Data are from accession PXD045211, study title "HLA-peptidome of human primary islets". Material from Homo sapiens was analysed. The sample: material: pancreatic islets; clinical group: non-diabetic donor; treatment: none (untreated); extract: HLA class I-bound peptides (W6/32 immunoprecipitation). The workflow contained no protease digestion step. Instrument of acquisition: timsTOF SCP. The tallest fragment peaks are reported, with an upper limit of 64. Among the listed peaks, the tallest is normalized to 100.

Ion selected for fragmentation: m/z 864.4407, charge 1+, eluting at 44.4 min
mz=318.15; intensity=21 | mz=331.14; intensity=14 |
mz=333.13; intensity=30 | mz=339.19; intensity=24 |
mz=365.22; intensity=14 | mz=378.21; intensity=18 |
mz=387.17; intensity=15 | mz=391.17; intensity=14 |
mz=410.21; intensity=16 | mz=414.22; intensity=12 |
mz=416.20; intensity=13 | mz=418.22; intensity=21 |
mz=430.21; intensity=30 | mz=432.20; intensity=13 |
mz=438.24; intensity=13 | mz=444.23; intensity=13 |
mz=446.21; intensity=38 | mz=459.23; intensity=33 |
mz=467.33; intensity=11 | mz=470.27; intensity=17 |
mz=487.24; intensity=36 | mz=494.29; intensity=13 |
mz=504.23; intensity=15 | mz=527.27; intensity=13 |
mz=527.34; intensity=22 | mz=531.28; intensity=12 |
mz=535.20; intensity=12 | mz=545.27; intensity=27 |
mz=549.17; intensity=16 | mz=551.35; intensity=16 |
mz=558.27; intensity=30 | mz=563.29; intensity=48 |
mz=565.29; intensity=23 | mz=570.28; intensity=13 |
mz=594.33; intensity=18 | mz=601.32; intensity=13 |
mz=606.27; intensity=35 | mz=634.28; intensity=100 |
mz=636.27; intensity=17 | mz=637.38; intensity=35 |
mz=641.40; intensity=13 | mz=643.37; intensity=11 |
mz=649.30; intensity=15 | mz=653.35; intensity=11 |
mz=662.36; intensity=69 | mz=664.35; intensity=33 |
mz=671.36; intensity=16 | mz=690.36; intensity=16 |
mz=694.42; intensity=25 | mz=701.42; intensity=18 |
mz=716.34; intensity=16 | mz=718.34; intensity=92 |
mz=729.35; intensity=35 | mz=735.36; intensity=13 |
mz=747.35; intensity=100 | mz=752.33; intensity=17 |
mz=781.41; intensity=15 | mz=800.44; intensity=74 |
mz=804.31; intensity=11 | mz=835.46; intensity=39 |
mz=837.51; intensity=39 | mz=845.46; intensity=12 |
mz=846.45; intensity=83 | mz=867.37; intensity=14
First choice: AMVGAGM(+15.99)LV, probability 0.98
PTMs: oxidation on M7
Monoisotopic mass: 863.4245 Da
Precursor mass error: +10.3 ppm
Explained intensity: 36%
Bonds covered: 6 of 8
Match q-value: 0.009
Source protein: Growth hormone-inducible transmembrane protein (GHITM, Q9H3K2)
Position in protein: 169-177
Measured neutral mass: 863.433 Da
Order not fixed by the main ion series: A1-M2, G4-A5
What each peak is: 634.28: b7; 747.35: b8; 800.44: parent-CH4SO; 662.36: y7; 563.29: y6; 487.24: b6; 606.27: a7; 729.35: b8-H2O; 333.13: internal-GAGM(+15.99); 430.21: b5; 318.15: internal-GM(+15.99)L; 378.21: y3; 570.28: b7-CH4SO